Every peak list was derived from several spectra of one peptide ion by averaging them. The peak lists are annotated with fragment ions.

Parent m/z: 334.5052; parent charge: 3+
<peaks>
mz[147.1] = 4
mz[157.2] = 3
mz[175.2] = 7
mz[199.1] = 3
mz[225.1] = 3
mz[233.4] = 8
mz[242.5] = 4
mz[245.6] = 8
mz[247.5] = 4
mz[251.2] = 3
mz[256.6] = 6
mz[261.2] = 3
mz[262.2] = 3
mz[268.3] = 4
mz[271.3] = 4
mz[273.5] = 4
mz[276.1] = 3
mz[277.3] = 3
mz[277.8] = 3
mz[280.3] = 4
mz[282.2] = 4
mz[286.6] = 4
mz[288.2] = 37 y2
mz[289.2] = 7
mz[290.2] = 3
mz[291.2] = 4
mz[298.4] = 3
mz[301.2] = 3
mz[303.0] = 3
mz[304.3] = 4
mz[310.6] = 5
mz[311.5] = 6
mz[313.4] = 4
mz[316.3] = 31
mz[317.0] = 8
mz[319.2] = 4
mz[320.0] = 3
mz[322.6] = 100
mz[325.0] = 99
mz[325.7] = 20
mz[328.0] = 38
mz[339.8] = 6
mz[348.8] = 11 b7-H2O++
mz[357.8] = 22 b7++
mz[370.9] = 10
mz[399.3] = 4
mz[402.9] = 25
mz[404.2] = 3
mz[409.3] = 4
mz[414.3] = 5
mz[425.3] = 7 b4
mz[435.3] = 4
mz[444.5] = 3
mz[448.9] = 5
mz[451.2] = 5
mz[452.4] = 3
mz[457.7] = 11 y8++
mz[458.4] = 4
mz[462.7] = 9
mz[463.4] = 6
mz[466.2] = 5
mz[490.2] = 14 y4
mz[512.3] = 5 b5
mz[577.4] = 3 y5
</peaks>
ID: SSHISSDLR (confidence 99%)
Calculated monoisotopic mass: 1000.4938 Da | Explained intensity: 17% | From protein: Protein transport protein sec24 (sec24, Q9UUI5) | Residues: 744-752 | Organism: Schizosaccharomyces pombe | Order not fixed by the main ion series: S2-I4, S6-D7, L8-R9

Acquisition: Sampled organism(s): Schizosaccharomyces pombe. Fragment ions were generated by CID. Expect fragment mass errors of up to 0.5 m/z.